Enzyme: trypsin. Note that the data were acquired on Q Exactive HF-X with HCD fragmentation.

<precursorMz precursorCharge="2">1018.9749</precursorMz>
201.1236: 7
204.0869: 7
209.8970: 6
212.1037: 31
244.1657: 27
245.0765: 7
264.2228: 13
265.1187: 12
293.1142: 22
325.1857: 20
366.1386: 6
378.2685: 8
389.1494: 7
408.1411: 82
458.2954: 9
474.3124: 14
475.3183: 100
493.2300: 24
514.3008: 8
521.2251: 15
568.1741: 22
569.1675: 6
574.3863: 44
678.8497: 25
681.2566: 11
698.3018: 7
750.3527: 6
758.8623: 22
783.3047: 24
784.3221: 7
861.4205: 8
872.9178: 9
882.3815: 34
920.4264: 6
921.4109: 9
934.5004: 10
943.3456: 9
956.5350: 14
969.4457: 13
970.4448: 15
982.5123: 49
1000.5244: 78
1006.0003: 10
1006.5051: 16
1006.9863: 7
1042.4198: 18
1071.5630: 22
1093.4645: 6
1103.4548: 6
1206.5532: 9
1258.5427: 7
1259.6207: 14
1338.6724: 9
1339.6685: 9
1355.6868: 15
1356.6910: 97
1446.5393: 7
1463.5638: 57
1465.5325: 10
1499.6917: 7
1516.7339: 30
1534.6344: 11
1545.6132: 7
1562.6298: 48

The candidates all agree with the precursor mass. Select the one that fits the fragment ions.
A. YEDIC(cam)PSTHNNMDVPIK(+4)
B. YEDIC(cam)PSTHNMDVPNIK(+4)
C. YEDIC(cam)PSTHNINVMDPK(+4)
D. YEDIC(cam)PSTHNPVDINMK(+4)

Select B (YEDIC(cam)PSTHNMDVPNIK(+4)). In terms of matched b and y ions, the counts are 14 for A, 18 for B, 13 for C and 13 for D.

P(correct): 99%
Fragment matches: internal PN = 212.1037, internal ED = 245.0765, y2 = 264.2228, a2 = 265.1187, b2 = 293.1142, internal PNI = 325.1857, y3 = 378.2685, internal DIC(cam) = 389.1494, b3 = 408.1411, y4-17 = 458.2954, y4 = 475.3183, a4 = 493.2300, b4 = 521.2251, y5 = 574.3863, y12^2 = 678.8497, b5 = 681.2566, y13-17^2 = 750.3527, y13^2 = 758.8623, y15^2 = 872.9178, y8 = 934.5004, y9 = 1071.5630, b9 = 1103.4548, y12-18 = 1338.6724, y12-17 = 1339.6685, y12 = 1356.6910, b12-17 = 1446.5393, b12 = 1463.5638, y13-17 = 1499.6917, y13 = 1516.7339, a13 = 1534.6344, b13-17 = 1545.6132, b13 = 1562.6298